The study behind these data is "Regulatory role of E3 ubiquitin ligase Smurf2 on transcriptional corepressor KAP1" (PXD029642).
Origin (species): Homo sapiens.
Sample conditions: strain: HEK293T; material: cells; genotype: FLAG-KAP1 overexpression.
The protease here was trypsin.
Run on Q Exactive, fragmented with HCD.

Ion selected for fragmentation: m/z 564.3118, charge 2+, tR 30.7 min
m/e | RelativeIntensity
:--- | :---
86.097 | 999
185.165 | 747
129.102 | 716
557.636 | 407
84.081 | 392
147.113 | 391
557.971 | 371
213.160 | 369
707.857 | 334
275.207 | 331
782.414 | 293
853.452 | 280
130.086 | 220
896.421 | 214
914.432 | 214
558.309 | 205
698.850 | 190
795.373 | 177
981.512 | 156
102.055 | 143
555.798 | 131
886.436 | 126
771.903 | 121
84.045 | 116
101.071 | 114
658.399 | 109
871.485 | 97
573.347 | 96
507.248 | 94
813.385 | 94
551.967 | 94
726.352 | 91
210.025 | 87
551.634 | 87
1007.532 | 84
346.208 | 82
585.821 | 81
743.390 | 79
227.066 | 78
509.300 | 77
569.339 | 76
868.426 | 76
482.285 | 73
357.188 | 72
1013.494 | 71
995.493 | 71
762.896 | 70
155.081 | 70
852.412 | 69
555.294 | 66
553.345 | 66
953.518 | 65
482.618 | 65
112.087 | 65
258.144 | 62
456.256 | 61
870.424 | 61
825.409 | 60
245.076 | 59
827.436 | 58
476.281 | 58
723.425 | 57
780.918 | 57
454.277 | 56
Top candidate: (+27.99)-GRVLVNDAQK (prob. 0.25); or anything else (prob. 0.75)
Measured neutral mass: 1126.609 Da
Peak assignments: 147.113 y(1), 346.208 y(3), 454.277 b(4), 553.345 b(5), 782.414 b(7), 853.452 b(8), 981.512 b(9), 129.102 y(1)-18, 130.086 y(1)-17, 258.144 y(2)-17, 953.518 a(9), 555.798 parent-17^2, 84.045 Q-17 immonium, 84.081 K-17 immonium, 86.097 L/I immonium, 101.071 Q immonium, 112.087 R-17 immonium